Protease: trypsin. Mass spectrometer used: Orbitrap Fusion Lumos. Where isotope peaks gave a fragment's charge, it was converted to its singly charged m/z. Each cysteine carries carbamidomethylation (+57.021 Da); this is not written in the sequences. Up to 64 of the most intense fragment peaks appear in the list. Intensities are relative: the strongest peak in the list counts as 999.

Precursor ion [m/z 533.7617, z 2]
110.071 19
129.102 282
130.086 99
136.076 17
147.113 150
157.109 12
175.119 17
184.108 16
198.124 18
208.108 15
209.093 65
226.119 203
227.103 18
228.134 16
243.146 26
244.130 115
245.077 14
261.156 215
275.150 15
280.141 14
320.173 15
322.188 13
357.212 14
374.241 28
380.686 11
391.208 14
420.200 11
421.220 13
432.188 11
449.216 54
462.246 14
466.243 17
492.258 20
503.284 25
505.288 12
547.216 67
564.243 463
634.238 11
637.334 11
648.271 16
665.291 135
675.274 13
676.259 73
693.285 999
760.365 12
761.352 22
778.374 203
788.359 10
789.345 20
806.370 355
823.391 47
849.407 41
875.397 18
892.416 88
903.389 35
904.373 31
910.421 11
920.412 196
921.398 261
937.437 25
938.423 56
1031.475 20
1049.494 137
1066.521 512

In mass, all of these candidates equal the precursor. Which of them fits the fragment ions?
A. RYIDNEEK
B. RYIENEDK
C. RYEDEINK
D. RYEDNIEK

Option: C; peptide: RYEDEINK.

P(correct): 0.99
Assignments: 129.102 -> y1-H2O+; 130.086 -> y1-NH3+; 136.076 -> immonium Y; 147.113 -> y1+; 228.134 -> internal IN; 243.146 -> y2-H2O+; 244.130 -> y2-NH3+; 245.077 -> internal ED; 261.156 -> y2+; 320.173 -> b2+; 357.212 -> y3-NH3+; 374.241 -> y3+; 421.220 -> a3+; 432.188 -> b3-NH3+; 449.216 -> b3+; 503.284 -> y4+; 547.216 -> b4-NH3+; 564.243 -> b4+; 665.291 -> a5+; 675.274 -> b5-H2O+; 676.259 -> b5-NH3+; 693.285 -> b5+; 778.374 -> a6+; 788.359 -> b6-H2O+; 789.345 -> b6-NH3+; 806.370 -> b6+; 892.416 -> y7-H2O+; 903.389 -> b7-NH3+; 910.421 -> y7+; 920.412 -> b7+; 1066.521 -> p+